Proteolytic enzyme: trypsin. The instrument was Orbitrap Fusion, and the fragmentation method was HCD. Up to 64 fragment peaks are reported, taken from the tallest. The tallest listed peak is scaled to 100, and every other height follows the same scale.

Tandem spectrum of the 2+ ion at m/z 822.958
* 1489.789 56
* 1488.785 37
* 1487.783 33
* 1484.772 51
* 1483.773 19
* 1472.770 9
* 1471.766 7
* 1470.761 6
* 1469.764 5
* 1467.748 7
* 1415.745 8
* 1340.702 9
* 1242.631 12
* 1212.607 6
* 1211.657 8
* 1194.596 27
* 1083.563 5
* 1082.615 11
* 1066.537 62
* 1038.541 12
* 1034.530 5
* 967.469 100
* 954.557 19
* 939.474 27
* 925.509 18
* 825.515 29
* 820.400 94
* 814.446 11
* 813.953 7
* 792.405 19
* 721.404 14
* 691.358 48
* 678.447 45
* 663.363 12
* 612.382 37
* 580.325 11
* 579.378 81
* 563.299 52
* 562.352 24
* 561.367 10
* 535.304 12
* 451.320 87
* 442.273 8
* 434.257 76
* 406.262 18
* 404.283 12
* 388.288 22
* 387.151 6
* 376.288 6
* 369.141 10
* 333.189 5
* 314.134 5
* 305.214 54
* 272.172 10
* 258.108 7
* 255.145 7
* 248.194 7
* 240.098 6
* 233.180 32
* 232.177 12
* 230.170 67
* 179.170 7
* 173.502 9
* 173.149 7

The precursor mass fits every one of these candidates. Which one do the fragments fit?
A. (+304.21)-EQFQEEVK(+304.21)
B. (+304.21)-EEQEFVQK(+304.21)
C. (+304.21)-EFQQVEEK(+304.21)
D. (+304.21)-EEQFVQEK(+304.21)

(B)
Matched b and y ions stand at 4 for A, 14 for B, 4 for C and 8 for D.

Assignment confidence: confident
Matched peaks:
* 240.098 = internal EQ-H2O
* 258.108 = internal EQ
* 305.214 = cleaved tag
* 369.141 = internal EQE-H2O
* 387.151 = internal EQE
* 406.262 = a1
* 434.257 = b1
* 451.320 = y1
* 535.304 = a2
* 561.367 = y2-H2O
* 562.352 = y2-NH3
* 563.299 = b2
* 579.378 = y2
* 663.363 = a3
* 678.447 = y3
* 691.358 = b3
* 792.405 = a4
* 813.953 = prec-H2O^2
* 814.446 = prec-NH3^2
* 820.400 = b4
* 825.515 = y4
* 939.474 = a5
* 954.557 = y5
* 967.469 = b5
* 1038.541 = a6
* 1066.537 = b6
* 1082.615 = y6
* 1194.596 = b7
* 1211.657 = y7